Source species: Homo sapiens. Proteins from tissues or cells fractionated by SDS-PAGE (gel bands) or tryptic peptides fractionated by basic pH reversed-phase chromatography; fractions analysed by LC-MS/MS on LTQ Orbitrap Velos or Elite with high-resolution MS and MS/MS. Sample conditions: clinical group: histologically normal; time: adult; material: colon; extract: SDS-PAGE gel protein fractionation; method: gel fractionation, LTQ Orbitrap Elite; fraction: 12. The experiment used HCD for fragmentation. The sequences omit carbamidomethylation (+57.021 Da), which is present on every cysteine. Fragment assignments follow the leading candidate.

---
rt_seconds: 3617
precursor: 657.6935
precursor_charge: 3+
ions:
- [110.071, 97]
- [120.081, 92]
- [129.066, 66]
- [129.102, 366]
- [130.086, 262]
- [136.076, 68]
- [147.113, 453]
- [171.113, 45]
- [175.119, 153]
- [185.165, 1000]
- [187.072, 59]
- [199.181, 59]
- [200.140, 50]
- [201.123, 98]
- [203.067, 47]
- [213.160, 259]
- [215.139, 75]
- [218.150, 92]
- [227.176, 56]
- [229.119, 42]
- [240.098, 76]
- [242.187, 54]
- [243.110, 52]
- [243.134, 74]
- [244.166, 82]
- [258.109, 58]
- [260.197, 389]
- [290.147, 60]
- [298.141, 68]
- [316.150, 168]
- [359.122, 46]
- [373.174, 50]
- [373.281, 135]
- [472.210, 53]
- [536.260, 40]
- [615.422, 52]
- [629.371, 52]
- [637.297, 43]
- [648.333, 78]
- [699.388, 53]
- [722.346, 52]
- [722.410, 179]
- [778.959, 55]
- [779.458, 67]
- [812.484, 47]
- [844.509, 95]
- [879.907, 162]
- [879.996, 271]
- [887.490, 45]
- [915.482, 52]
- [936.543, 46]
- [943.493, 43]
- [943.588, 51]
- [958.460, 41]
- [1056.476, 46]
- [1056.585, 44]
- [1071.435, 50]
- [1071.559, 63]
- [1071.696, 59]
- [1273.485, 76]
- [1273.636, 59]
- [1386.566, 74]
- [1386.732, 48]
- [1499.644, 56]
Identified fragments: 129.102 y1-18; 130.086 y1-17; 147.113 y1; 185.165 a2; 213.160 b2; 242.187 y2-18; 260.197 y2; 298.141 internal-LSD-18; 316.150 internal-LSD; 359.122 internal-NDE; 373.174 internal-SDLG; 373.281 y3
Assignment: VLSDLGEGEKVNDEIIIK (90%)
Modified residues: none
Calculated monoisotopic mass: 1970.0572 Da
Error: +0.8 ppm
Intensity explained: 47%
Bond coverage: 4 of 17
Protein match: Plastin-1 (PLS1, Q14651)
Organism: Homo sapiens